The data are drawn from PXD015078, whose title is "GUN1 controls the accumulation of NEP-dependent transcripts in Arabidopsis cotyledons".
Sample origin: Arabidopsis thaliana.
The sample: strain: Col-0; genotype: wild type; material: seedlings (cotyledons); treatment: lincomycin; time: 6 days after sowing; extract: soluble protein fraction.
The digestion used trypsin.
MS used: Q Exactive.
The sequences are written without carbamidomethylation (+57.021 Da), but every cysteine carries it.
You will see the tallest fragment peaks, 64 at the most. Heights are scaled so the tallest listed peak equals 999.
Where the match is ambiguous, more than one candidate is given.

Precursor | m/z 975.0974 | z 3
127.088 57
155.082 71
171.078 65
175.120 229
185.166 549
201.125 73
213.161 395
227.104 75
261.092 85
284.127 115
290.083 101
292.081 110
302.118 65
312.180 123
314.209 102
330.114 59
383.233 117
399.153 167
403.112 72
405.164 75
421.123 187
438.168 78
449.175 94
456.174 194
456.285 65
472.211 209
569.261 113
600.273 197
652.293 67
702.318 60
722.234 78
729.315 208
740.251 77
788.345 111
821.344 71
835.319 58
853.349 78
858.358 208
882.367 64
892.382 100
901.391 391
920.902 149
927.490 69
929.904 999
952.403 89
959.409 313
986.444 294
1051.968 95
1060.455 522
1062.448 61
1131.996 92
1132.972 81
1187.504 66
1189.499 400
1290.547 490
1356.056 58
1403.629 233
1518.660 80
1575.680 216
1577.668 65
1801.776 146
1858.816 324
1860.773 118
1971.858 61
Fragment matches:
m/z 127.088: int(GP-CO)
m/z 155.082: int(GP)
m/z 175.120: y1
m/z 185.166: a2
m/z 201.125: int(VT)
m/z 213.161: b2
m/z 227.104: int(PE)
m/z 261.092: int(ME)
m/z 284.127: int(GPE)
m/z 290.083: int(EC)
m/z 292.081: int(CM)
m/z 312.180: y2
m/z 314.209: b3
m/z 383.233: b4-H2O
m/z 399.153: int(PEGD)
m/z 403.112: int(MEC-H2O)
m/z 405.164: int(CMI)
m/z 421.123: int(MEC)
m/z 449.175: int(TSME)
m/z 472.211: y3
m/z 600.273: y4
m/z 702.318: y11++
m/z 729.315: y5
m/z 788.345: y13++
m/z 858.358: y6
m/z 892.382: y15-H2O++
m/z 901.391: y15++
m/z 920.902: y16-H2O++
m/z 929.904: y16++
m/z 952.403: b8
m/z 959.409: y7
m/z 986.444: y17++
m/z 1051.968: y18++
m/z 1060.455: y8
m/z 1187.504: y20-H2O++
m/z 1189.499: y9
m/z 1290.547: y10
m/z 1356.056: y23++
m/z 1403.629: y11
m/z 1518.660: y12
m/z 1575.680: y13
m/z 1801.776: y15
m/z 1858.816: y16
Rank 1: IVTSMECMIGPEGDLTETTEEQCHR (confident)
PTMs: only the fixed ones
Molecular formula: C117H191N33O46S4
Precursor mass error: +6.8 ppm
Explained intensity: 84%
Cleavages seen: 19 of 24
Measured neutral mass: 2922.270 Da
Order taken from the database: I1-V2, S4-C7, P11-E12